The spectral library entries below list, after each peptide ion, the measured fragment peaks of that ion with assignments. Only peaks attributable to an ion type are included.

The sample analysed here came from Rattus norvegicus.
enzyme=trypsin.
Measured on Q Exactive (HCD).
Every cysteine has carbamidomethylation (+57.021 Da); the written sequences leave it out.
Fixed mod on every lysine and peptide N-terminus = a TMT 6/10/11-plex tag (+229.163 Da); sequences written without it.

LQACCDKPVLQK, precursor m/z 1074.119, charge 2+
230.170 : 100 <intact tag>
315.259 : 12 <a1>
343.254 : 23 <b1>
376.276 : 25 <y1>
443.318 : 4 <a2>
471.313 : 21 <b2>
504.334 : 17 <y2>
514.355 : 4 <a3>
542.350 : 9 <b3>
554.387 : 3 <int(KPV)>
585.902 : 18 <y6++>
586.404 : 24 <y6++ isotope>
617.418 : 15 <y3>
702.379 : 5 <b4>
765.912 : 3 <b9++>
813.539 : 25 <y5>
822.456 : 3 <b10++>
977.437 : 29 <b6>
1065.612 : 5 <precursor-NH3++>
1066.106 : 12 <precursor-NH3++ isotope>
1170.796 : 15 <y6>
1171.800 : 19 <y6 isotope>
1306.702 : 3 <a7>
1307.705 : 4 <a7 isotope>
1334.694 : 7 <b7>
1335.699 : 11 <b7 isotope>
Probability correct: 99%

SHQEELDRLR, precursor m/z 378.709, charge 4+
101.071 : 29 <Imm-Q>
102.055 : 20 <Imm-E>
110.071 : 100 <Imm-H>
112.087 : 12 <Imm-R-NH3>
158.092 : 9 <y1-NH3>
175.119 : 56 <y1>
222.656 : 71 <y3++>
227.634 : 19 <b2++>
230.170 : 37 <intact tag>
271.176 : 6 <y2-NH3>
280.169 : 9 <y4++>
288.203 : 25 <y2>
291.663 : 18 <b3++>
317.202 : 61 <b1>
336.711 : 31 <y5++>
347.671 : 8 <b4-NH3++>
356.185 : 13 <b4++>
374.452 : 39 <precursor-NH3++++>
374.702 : 29 <precursor-NH3++++ isotope>
392.227 : 14 <y6-H2O++>
399.210 : 5 <y9+++>
401.232 : 27 <y6++>
412.192 : 11 <b5-NH3++>
420.705 : 6 <b5++>
426.266 : 25 <a2>
427.277 : 19 <y3-NH3>
436.250 : 9 <b2-H2O>
444.303 : 6 <y3>
454.261 : 46 <b2>
456.748 : 19 <y7-H2O++>
465.753 : 38 <y7++>
520.777 : 11 <y8-H2O++>
521.270 : 45 <y8-NH3++>
529.783 : 19 <y8++>
542.304 : 38 <y4-NH3>
655.388 : 17 <y5-NH3>
784.430 : 8 <y6-NH3>
Probability correct: 99%